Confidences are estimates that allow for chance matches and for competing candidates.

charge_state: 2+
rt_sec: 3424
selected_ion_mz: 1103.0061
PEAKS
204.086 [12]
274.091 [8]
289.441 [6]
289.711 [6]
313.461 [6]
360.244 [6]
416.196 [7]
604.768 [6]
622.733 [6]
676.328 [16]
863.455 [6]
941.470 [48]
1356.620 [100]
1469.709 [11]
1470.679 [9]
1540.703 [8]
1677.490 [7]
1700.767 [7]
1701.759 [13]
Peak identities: {"y6": 676.328, "y9": 941.470, "y13": 1356.620, "y14": 1469.709, "y16": 1700.767, "b4-H2O": 416.196, "y16 M+1": 1701.759}
Top candidate: AFQSAC[Carbamidomethyl]ALPSC[Carbamidomethyl]APPAPSSTER
How sure: 90%
Intensity explained: 70%; Cleavages seen: 5 of 20; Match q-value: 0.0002; Protein: TBC1 domain family member 14 (TBC1D14, Q9P2M4); Observed mass: 2203.998 Da

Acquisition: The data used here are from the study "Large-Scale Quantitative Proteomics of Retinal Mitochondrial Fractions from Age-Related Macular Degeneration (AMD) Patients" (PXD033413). Biological source: Homo sapiens. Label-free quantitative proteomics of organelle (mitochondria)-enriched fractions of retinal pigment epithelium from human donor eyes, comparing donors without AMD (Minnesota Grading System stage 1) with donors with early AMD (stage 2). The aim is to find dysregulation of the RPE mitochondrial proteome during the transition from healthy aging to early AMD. Experimental condition: material: retinal pigment epithelium, organelle-enriched fraction; clinical group: no AMD (Minnesota Grading System stage 1). The proteins underwent trypsin digestion. Instrument = Orbitrap Fusion Lumos.